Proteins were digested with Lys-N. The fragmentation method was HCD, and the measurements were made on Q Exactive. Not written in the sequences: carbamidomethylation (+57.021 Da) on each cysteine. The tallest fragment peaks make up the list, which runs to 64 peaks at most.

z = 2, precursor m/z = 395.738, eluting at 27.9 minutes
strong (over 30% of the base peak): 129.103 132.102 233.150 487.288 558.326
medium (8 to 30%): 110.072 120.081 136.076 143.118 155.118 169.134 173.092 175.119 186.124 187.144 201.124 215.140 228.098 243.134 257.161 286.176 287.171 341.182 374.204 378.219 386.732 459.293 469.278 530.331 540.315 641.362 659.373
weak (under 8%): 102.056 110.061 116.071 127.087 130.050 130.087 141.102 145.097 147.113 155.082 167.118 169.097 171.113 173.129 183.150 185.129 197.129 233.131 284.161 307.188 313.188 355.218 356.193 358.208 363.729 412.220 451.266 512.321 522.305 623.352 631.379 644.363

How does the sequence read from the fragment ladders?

The precursor at m/z 395.738, charge 2+, has a neutral mass of 789.461 Da.

b series, N-terminal end first, starting from the mass of a proton (1.007):
b2 186.124: +185.117 = a gap consistent with G + K
b3 287.171: +101.047 = T
b4 374.204: +87.033 = S
b5 487.288: +113.084 = L/I
b6 558.326: +71.038 = A
b7 659.373: +101.047 = T
From the last b ion to the whole peptide (MH+ - H2O): 113.09 = L/I

So far the sequence reads [gap 185.117]TSLATL, with masses in place of the unread parts. Leu and Ile weigh the same, so both are written L.

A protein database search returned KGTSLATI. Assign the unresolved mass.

185.117 = KG (calculated 185.116)
Calculated mass 789.460 Da; observed 789.461 Da.

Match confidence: 0.99
Assigned peaks:
- 132.102: y1
- 233.150: y2
- 558.326: b6
- 487.288: b5
- 286.176: y3-18
- 641.362: b7-18
- 215.140: y2-18
- 540.315: b6-18
- 659.373: b7
- 469.278: b5-18
- 530.331: a6
- 459.293: a5
- 186.124: b2
- 173.092: AT internal
- 287.171: b3
- 386.732: p-18(2+)
- 201.124: SL internal
- 374.204: b4
- 173.129: SL-28 internal
- 185.129: LA internal
- 356.193: b4-18
- 631.379: a7
- 644.363: y7-18
- 155.082: AT-18 internal
- 145.097: AT-28 internal
- 169.097: b2-17